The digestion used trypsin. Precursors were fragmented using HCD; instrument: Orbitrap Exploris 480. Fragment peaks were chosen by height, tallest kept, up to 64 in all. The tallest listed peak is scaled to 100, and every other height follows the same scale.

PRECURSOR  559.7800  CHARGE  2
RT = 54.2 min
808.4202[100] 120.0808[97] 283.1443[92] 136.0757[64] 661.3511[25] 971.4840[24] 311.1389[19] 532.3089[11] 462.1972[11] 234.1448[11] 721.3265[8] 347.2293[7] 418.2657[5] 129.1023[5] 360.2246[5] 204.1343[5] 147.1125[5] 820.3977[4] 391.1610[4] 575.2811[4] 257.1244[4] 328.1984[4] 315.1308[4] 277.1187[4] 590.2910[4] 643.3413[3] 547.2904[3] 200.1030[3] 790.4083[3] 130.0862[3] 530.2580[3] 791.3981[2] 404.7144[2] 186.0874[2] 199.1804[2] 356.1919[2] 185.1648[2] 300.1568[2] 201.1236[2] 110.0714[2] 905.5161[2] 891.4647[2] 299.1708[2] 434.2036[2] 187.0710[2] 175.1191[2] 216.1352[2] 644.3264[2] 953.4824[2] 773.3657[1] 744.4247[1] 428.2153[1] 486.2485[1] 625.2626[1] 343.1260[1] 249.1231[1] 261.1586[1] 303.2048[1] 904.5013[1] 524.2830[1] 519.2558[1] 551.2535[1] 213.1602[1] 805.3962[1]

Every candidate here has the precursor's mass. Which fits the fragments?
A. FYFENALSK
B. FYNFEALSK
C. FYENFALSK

A, i.e. FYFENALSK.

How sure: 0.99
Fragment assignments: 120.0808: immonium F; 129.1023: y(1)-H2O+; 130.0862: y(1)-NH3+; 136.0757: immonium Y; 147.1125: y(1)+; 186.0874: internal-NA; 201.1236: y(4)-NH3++; 216.1352: y(2)-H2O+; 234.1448: y(2)+; 249.1231: internal-FE-CO; 277.1187: internal-FE; 283.1443: a(2)+; 299.1708: internal-NAL; 311.1389: b(2)+; 315.1308: internal-ENA; 347.2293: y(3)+; 391.1610: internal-FEN; 404.7144: y(7)++; 418.2657: y(4)+; 428.2153: internal-ENAL; 462.1972: internal-FENA; 486.2485: y(8)++; 532.3089: y(5)+; 643.3413: y(6)-H2O+; 644.3264: y(6)-NH3+; 661.3511: y(6)+; 790.4083: y(7)-H2O+; 791.3981: y(7)-NH3+; 808.4202: y(7)+; 971.4840: y(8)+